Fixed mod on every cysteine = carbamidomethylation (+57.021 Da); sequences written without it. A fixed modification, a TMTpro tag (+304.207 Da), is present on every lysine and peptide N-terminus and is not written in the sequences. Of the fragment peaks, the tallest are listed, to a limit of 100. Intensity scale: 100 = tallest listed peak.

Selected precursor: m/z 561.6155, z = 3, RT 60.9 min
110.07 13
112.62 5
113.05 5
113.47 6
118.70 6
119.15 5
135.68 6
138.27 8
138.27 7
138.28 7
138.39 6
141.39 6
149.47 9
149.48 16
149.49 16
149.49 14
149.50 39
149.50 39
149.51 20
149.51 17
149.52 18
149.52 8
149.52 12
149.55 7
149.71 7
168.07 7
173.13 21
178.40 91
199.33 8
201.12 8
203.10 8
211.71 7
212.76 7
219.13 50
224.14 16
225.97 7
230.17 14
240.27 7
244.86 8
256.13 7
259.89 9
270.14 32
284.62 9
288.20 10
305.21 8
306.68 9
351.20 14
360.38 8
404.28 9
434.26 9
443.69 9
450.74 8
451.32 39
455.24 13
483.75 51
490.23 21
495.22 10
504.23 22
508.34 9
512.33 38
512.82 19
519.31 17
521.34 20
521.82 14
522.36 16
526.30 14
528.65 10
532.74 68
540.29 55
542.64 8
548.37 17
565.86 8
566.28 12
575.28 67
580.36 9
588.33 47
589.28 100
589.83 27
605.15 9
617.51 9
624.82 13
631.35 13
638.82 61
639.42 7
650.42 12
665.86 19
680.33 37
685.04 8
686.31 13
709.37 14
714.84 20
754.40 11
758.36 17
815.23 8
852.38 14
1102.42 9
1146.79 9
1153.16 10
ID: VDS[Phospho]PSHGLVTSSL
Confidence: 0.99
Chemical formula: C63[13C]7H117N16[15N]2O27P
Theoretical neutral mass: 1681.8249 Da
Explained intensity: 36%
Protein match: Death domain-associated protein 6 (DAXX, Q9UER7)
Position in protein: 686-698
Specificity: one end was not made by the enzyme
Residues whose order the peaks leave open: S5-H6, T10-S11, S12-L13
Fragment matches: 219.13 is y(2), 450.74 is y(9)++, 404.28 is b(1), 519.31 is b(2), 686.31 is b(3), 504.23 is b(6)++, 532.74 is b(7)++, 589.28 is b(8)++, 638.82 is b(9)++, 201.12 is y(2)-H2O, 588.33 is b(3)-H3PO4, 852.38 is b(5)-H2O, 455.24 is b(6)-H3PO4++, 495.22 is b(6)-H2O++, 483.75 is b(7)-H3PO4++, 540.29 is b(8)-H3PO4++, 589.83 is b(9)-H3PO4++, 680.33 is b(10)-H2O++, 110.07 is immonium H, 305.21 is tag ion

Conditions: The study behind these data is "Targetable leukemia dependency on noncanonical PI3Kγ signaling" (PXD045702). The sample was prepared from Homo sapiens. Peptides were generated by digestion with trypsin. These are HCD spectra acquired on Orbitrap Fusion Lumos.